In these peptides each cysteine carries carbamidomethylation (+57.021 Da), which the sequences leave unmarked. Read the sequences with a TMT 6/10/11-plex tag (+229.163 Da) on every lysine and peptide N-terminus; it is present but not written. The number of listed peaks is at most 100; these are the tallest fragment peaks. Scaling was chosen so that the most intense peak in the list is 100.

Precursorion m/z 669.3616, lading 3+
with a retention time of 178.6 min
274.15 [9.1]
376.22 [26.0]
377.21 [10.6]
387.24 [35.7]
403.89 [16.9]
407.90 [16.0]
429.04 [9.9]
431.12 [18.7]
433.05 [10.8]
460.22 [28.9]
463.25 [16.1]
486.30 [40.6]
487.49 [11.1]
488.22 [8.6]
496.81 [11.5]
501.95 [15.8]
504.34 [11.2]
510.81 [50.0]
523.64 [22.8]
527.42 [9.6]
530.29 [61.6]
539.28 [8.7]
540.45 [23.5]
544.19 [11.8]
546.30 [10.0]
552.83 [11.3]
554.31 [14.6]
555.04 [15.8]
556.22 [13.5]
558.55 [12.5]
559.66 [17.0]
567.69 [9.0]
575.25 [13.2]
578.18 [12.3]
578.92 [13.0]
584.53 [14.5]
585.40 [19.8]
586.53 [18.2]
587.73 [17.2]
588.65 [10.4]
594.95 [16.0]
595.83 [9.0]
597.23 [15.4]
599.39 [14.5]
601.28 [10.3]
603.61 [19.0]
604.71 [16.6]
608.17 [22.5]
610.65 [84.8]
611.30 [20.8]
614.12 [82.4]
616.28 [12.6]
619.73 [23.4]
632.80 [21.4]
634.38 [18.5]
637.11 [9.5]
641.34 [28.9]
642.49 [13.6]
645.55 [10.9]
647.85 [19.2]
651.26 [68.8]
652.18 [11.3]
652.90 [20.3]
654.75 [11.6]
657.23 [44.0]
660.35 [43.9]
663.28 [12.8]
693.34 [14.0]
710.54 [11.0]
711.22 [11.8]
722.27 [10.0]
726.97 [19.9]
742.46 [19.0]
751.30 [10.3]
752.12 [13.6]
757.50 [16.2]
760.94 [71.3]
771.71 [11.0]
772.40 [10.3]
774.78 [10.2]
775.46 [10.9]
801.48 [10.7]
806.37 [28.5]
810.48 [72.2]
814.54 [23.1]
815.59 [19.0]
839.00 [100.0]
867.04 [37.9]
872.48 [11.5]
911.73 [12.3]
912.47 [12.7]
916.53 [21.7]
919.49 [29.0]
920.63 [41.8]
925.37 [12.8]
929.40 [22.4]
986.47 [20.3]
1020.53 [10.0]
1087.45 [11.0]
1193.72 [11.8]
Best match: DGQYLLTGGDN[Deamidated]GVVIVR
Posterior probability: 98%
Modified residues: deamidation on N11; Molecular formula: C85[13C]4H145N22[15N]O29; Theoretical neutral mass: 2005.0683 Da; Matched intensity: 31%; Backbone bonds with an ion: 13 of 16; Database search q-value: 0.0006; From protein: Lipopolysaccharide-responsive and beige-like anchor protein (Lrba, A0A0G2JYR4); Organism: Rattus norvegicus; Neutral mass: 2005.063 Da
Assignments: {"y2": 274.15, "y3": 387.24, "y4": 486.30, "y5": 585.40, "y7": 757.50, "y8": 872.48, "y9": 929.40, "y10": 986.47, "y11": 1087.45, "y11^2+": 544.19, "y13^2+": 657.23, "b3": 530.29, "b4": 693.34, "b5": 806.37, "b6": 919.49, "b7": 1020.53, "b7^2+": 510.81, "b8^2+": 539.28, "b13^2+": 760.94, "b14^2+": 810.48, "b15^2+": 867.04, "b16^2+": 916.53, "y4 13C": 487.49}

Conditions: Organism(s): Rattus norvegicus. Experimental condition: strain: Han Wistar (RjHan:WI); time: 12 weeks on diet; diet: CDAA and CSAA animals mixed in one TMT plex. Digestion enzyme: trypsin. Spectra were recorded on Orbitrap Fusion Lumos using CID fragmentation. Fragment m/z values are accurate only to about 0.5.